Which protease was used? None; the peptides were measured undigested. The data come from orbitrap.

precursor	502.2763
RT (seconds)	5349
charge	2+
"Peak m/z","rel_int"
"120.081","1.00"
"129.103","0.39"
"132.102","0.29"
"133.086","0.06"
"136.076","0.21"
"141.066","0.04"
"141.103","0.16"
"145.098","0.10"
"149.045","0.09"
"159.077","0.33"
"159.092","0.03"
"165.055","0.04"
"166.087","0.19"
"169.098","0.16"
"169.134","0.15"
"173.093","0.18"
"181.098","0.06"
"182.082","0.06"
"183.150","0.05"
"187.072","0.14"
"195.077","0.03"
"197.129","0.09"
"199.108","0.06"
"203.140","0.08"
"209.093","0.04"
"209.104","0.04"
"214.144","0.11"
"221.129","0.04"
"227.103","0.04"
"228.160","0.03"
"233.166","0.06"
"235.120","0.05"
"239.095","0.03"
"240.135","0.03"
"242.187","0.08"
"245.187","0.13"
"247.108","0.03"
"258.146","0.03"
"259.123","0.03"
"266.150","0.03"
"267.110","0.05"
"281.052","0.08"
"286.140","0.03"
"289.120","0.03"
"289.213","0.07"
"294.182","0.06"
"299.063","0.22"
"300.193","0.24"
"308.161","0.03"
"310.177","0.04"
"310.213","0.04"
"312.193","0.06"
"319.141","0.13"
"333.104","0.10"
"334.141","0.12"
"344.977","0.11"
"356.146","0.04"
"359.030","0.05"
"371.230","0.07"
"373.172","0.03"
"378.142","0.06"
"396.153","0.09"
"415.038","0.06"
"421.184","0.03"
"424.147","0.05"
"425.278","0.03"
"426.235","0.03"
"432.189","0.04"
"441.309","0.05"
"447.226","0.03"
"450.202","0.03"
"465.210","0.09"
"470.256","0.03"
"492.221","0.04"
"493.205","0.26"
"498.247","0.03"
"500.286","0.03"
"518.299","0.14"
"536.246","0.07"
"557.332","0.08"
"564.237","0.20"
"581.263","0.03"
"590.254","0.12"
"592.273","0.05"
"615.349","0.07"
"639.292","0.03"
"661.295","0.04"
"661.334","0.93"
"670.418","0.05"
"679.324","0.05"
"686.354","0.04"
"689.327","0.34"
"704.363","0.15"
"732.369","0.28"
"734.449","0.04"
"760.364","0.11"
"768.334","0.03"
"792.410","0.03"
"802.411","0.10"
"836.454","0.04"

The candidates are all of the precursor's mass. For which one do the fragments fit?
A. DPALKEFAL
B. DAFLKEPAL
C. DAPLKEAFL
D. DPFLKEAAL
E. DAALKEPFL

B, i.e. DAFLKEPAL.

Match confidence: secure, 99%
What each peak is: 120.081 imm. F, 159.077 a2, 132.102 y1, 300.193 y3, 704.363 b6, 518.299 int. FLKE, 187.072 b2, 334.141 b3, 203.140 y2, 557.332 y5, 371.230 int. LKE, 670.418 y6, 686.354 b6-H2O, 447.226 b4, 426.235 int. KEPA